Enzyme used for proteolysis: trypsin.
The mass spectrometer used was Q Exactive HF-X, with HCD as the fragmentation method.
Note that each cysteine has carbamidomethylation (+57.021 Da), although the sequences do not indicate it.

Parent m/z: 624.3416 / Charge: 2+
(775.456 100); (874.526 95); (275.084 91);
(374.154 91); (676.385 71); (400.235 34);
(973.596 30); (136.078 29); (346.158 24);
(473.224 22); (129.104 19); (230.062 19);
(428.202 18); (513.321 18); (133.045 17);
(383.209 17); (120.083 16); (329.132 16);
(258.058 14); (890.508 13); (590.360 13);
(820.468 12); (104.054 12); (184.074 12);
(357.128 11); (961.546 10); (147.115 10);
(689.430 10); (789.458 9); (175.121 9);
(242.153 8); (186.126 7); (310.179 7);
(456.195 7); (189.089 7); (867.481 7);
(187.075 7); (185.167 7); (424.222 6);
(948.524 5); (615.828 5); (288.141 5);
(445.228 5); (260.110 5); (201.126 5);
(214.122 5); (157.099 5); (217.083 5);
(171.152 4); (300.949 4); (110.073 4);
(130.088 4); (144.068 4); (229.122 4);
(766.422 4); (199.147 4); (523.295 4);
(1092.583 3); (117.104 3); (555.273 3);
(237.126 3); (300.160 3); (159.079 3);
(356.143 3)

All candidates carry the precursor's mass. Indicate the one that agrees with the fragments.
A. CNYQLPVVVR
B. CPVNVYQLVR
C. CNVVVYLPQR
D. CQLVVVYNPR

C: CNVVVYLPQR. How many b and y ions match? 3 for A, 1 for B, 10 for C and 1 for D.

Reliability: firm, 99%
Marked peaks:
- 133.045: a1+
- 136.078: Imm-Y
- 171.152: VV-CO internal
- 175.121: y1+
- 186.126: NV-CO internal
- 199.147: VV internal
- 214.122: NV internal
- 258.058: b2-NH3+
- 275.084: b2+
- 346.158: a3+
- 356.143: b3-H2O+
- 357.128: b3-NH3+
- 374.154: b3+
- 383.209: y3-NH3+
- 400.235: y3+
- 445.228: a4+
- 456.195: b4-NH3+
- 473.224: b4+
- 513.321: y4+
- 615.828: p-NH3++
- 676.385: y5+
- 775.456: y6+
- 874.526: y7+
- 973.596: y8+